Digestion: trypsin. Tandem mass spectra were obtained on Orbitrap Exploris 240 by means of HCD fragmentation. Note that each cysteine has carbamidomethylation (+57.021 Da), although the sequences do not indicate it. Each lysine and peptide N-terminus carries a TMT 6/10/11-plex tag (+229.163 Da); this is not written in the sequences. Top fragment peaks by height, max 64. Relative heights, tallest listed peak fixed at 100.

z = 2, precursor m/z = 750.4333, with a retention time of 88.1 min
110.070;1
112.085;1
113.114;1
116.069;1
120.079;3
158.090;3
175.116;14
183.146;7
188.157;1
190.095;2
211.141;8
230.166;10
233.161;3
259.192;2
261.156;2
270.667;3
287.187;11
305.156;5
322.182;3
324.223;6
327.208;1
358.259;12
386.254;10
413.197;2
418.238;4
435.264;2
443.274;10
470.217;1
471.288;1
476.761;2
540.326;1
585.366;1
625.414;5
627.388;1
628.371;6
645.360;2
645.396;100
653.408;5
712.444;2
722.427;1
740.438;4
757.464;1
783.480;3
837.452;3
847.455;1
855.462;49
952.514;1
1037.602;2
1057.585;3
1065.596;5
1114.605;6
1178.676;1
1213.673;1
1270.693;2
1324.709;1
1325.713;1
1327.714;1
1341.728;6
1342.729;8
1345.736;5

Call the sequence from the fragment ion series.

In neutral form, the 2+ precursor at m/z 750.4333 has a mass of 1498.852 Da.

Series: y; read from: C-terminus; start: water plus a proton (19.018):
y1 175.116: +156.098 = R
y2 322.182: +147.066 = F
y3 435.264: +113.082 = L/I
y5 645.396: +210.132 = tentatively L/I + P, order unknown
y7 847.455: +202.059 = tentatively A + M, or D + S, order unknown
y9 1057.585: +210.130 = tentatively L/I + P, order unknown
y10 1114.605: +57.020 = G
y11 1213.673: +99.068 = V
Subtract the last y ion from the whole peptide (MH+): 286.19 = G with the terminal +229.16

b ladder from the N-terminus, baseline proton = 1.007:
b1 287.187: +286.180 = G with the terminal +229.16
b2 386.254: +99.067 = V
b3 443.274: +57.020 = G
b4 540.326: +97.052 = P
b5 653.408: +113.082 = L/I
b6 740.438: +87.030 = S
b7 855.462: +115.024 = D
b8 952.514: +97.052 = P
b9 1065.596: +113.082 = L/I
b10 1178.676: +113.080 = L/I
Final b -> MH+ less water: 303.17 = tentatively F + R, order unknown

Calculated mass 1498.871 Da; matched peptide GVGPLSDPILFR. The mass differences alone cannot distinguish L from I.

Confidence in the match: 99%
Peak assignments: 175.116: y1, 322.182: y2, 435.264: y3, 645.396: y5, 847.455: y7, 1057.585: y9, 1114.605: y10, 1213.673: y11, 287.187: b1, 386.254: b2, 443.274: b3, 540.326: b4, 653.408: b5, 740.438: b6, 855.462: b7, 952.514: b8, 1065.596: b9, 1178.676: b10, 158.090: y1-NH3, 305.156: y2-NH3, 418.238: y3-NH3, 628.371: y5-NH3, 722.427: b6-H2O, 837.452: b7-H2O, 259.192: a1, 358.259: a2, 625.414: a5, 712.444: a6, 1037.602: a9, 183.146: internal PL-CO, 211.141: internal PL, 233.161: internal LF-CO, 261.156: internal LF, 324.223: internal PIL, 413.197: internal PLSD, 471.288: internal PILF, 112.085: R-NH3 immonium, 120.079: F immonium, 230.166: intact tag